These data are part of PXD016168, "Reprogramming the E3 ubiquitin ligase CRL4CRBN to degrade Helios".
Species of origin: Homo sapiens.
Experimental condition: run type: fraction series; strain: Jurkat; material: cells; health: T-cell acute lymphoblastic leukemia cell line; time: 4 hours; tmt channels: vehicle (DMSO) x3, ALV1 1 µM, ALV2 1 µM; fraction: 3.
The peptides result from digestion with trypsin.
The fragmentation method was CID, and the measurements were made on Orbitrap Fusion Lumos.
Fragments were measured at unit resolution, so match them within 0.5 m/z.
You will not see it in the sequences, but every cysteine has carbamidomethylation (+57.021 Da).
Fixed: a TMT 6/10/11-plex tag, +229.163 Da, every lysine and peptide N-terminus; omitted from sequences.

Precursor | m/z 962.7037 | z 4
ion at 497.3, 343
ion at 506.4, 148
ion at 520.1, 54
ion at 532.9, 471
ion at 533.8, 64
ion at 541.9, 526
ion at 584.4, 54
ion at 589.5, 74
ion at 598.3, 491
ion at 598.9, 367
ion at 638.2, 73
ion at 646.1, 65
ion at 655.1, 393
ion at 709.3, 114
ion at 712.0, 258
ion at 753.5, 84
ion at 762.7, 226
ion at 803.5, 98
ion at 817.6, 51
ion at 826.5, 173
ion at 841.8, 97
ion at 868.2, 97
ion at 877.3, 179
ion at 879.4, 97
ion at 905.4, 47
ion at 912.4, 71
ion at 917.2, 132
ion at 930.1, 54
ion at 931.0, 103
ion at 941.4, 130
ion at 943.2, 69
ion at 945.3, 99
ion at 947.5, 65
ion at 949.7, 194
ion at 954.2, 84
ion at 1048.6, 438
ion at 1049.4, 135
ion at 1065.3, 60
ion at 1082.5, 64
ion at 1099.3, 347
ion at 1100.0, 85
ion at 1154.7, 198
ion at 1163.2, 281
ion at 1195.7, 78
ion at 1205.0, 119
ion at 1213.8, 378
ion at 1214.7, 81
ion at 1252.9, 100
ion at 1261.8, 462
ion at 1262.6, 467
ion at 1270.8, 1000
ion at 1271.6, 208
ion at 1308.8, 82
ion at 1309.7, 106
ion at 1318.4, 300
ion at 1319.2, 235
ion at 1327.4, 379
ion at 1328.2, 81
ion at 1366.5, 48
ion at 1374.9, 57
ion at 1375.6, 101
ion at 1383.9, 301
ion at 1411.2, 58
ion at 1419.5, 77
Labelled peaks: 638.2 (y_6) | 1048.6 (y_19^2) | 1099.3 (y_20^2) | 1163.2 (y_21^2) | 1213.8 (y_22^2) | 1270.8 (y_23^2) | 1327.4 (y_24^2) | 1383.9 (y_25^2) | 1419.5 (y_26^2) | 709.3 (b_4) | 506.4 (b_7^2) | 1082.5 (b_8) | 541.9 (b_8^2) | 1195.7 (b_9) | 598.3 (b_9^2) | 1308.8 (b_10) | 655.1 (b_10^2) | 712.0 (b_11^2) | 762.7 (b_12^2) | 826.5 (b_13^2) | 877.3 (b_14^2) | 753.5 (y_7 or b_12-H2O^2)
Leading candidate: DHQVSNTALLNTQTPIYGTEHNSENTDFGDSGR
Confidence: 0.90
Modifications: only the fixed ones; Chemical formula: C158[13C]4H248N47[15N]O61; Precursor mass error: -0.7 ppm; Protein match: Zinc finger protein 462 (ZNF462, Q96JM2); Residues: 809-841; Taxon: Homo sapiens